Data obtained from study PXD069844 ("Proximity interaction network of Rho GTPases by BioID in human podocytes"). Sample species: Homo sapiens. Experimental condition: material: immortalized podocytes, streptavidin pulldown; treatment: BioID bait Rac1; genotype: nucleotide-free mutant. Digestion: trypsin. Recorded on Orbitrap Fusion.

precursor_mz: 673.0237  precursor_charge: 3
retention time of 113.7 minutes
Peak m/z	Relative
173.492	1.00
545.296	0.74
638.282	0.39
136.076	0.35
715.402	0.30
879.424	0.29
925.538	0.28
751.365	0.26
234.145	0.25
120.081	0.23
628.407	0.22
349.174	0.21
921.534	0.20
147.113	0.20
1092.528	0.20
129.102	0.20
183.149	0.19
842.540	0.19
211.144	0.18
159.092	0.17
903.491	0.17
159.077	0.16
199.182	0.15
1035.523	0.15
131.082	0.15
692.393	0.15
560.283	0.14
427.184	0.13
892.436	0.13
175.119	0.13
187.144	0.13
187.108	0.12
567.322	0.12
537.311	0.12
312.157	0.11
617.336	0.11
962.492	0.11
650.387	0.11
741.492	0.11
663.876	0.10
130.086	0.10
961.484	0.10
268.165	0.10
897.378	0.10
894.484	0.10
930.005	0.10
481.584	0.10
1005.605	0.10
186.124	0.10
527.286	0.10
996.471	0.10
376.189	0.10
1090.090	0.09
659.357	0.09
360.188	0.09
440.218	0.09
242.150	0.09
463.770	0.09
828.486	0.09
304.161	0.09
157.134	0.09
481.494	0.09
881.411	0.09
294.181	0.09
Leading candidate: APEEPNIQVNPLGIPVN(+0.98)SK
ID confidence: near certain, 99%
Chemical formula: C89H145N23O30 | Calculated monoisotopic mass: 2016.0528 Da | Error: -1.7 ppm | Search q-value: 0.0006 | Protein match: Cell surface glycoprotein MUC18 (MCAM, P43121) | Taxon: Homo sapiens
Matched peaks: 147.113 y1; 234.145 y2; 349.174 y3; 545.296 y5; 715.402 y7; 828.486 y8; 925.538 y9; 427.184 b4; 638.282 b6; 751.365 b7; 879.424 b8; 1092.528 b10; 129.102 y1-H2O; 130.086 y1-NH3; 527.286 y5-H2O; 268.165 int PLG; 312.157 int PVN(+0.98)